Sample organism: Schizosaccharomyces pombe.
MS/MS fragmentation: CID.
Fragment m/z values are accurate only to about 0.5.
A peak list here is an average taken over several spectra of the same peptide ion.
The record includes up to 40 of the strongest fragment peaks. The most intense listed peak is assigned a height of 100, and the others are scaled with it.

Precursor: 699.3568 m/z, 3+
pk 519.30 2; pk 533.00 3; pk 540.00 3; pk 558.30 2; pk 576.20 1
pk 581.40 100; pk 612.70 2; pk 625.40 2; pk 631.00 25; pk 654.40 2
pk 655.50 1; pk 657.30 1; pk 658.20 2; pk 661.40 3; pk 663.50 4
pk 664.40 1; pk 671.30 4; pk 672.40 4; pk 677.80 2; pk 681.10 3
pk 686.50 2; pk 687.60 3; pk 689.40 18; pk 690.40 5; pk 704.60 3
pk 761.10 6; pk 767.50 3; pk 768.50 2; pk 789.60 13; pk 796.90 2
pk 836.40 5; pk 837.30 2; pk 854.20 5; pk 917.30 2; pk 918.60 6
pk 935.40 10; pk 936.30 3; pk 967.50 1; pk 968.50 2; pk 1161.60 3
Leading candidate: FLEEGIFVPPAEAAHAAGGGR
Estimated confidence: confident, 99%
Other possibilities: n/a
Modifications: none | Molecular formula: C95H142N26O28 | Share of listed intensity explained: 85% | Backbone bonds with an ion: 11 of 20 | From protein: Cell division control protein 73 (cdc73, Q9UUE7) | Position in protein: 226-246 | Species: Schizosaccharomyces pombe | Order not fixed by the main ion series: F1-L2, A11-E12, H15-R21
Annotated peaks: 625.40 is y7, 767.50 is y9, 967.50 is y11, 533.00 is y12++, 1161.60 is y13, 581.40 is y13++, 631.00 is y14++, 704.60 is y15++, 761.10 is y16++, 789.60 is y17++, 854.20 is y18++, 918.60 is y19++, 519.30 is b4, 689.40 is b6, 836.40 is b7, 935.40 is b8, 558.30 is b5-H2O, 671.30 is b6-H2O, 661.40 is a6, 690.40 is b6 isotope, 837.30 is b7 isotope, 936.30 is b8 isotope